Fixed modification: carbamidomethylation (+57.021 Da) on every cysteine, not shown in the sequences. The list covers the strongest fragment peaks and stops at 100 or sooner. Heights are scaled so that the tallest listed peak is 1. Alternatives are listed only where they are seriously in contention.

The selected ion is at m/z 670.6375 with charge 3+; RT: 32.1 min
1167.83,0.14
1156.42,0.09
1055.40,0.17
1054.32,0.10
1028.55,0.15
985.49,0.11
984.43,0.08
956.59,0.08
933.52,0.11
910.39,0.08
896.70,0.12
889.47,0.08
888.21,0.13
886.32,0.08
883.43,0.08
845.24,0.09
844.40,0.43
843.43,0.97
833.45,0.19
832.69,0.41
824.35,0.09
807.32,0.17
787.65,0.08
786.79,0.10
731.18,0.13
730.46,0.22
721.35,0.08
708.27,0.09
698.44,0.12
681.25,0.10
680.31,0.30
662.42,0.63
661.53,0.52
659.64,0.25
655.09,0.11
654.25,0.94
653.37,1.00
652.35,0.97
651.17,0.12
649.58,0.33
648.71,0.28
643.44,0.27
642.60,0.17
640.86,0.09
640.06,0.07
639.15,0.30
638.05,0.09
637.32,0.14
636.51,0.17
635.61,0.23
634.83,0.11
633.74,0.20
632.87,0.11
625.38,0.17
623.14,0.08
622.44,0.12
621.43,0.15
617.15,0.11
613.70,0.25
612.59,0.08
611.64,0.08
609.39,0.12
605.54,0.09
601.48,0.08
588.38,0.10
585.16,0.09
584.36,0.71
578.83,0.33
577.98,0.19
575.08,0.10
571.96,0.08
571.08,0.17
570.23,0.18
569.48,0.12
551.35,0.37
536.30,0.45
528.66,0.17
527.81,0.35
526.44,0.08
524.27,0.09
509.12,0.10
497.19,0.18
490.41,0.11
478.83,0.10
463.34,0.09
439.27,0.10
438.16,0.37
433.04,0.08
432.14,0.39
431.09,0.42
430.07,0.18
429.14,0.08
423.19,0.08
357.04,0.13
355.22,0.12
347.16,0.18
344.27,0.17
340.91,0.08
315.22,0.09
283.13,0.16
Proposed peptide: M(ox)AQPAHASDEIYEIM(diox)QK
Estimated probability: 0.85
Modified residues: oxidation on M1 and dioxidation on M15; Theoretical neutral mass: 2008.8870 Da; Error: +1.8 ppm; Intensity explained: 29%; Observed mass: 2008.891 Da
Peak annotations: y6+ = 843.43, b6+ = 652.35, b11++ = 584.36, y6+ iso1 = 844.40, y14++ = 832.69, y3+ = 438.16, y4+ = 551.35, b10++ = 527.81, y5+ = 680.31, b13++ = 730.46, b3+ = 347.16, y15++ = 896.70, y5+ iso1 = 681.25, y3+ iso1 = 439.27, b14++ = 786.79, b9++ = 463.34, y5++ = 340.91, y7+ = 956.59

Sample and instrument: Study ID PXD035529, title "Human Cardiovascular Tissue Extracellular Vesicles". Recorded for this sample: organism: Homo sapiens; material: aortic valve tissue extracellular vesicles. The enzyme used for digestion was trypsin. Measured on Orbitrap Fusion Lumos (CID). Low-resolution MS/MS; allow 0.5 m/z on fragment masses.